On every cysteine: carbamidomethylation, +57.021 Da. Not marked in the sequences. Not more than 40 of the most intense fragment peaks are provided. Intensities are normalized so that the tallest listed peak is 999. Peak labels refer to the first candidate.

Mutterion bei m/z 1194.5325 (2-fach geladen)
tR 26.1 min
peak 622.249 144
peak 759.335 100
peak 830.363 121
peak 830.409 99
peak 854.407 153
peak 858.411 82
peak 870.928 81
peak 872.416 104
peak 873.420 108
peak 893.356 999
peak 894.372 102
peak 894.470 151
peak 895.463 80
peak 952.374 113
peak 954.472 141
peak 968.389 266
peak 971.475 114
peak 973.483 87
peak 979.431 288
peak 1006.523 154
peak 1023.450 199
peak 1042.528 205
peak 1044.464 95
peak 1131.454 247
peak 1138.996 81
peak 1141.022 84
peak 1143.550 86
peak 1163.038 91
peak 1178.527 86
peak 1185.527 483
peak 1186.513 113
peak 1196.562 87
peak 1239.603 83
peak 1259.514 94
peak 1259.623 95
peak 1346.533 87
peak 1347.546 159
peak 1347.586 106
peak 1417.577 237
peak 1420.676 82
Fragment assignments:
ion	m/z
y8+	968.389
y9+	1131.454
y10+	1259.514
y11+	1346.533
y12+	1417.577
y17++	979.431
b7+	759.335
b8+	872.416
b9+	971.475
b10+	1042.528
b13+	1420.676
y7-H2O+	893.356
b8-H2O+	854.407
b12-H2O+	1239.603
prec-H2O++	1185.527
b8+ iso1	873.420
Best candidate: LTESPCALVASQYGW[+15.9949]SGNM[+15.9949]ER [very low, 35%]; else none of these [moderate, 65%]

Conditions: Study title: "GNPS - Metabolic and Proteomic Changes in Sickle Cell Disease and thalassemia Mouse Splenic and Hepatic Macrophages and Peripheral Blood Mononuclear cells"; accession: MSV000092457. Organism(s): Mus musculus. Sample details: material: spleen macrophages; health: beta-thalassemia; genotype: Hbbth3/+ (heterozygous beta1/beta2 globin deletion). Enzyme used for proteolysis: trypsin. Tandem mass spectra were obtained on timsTOF Pro 2.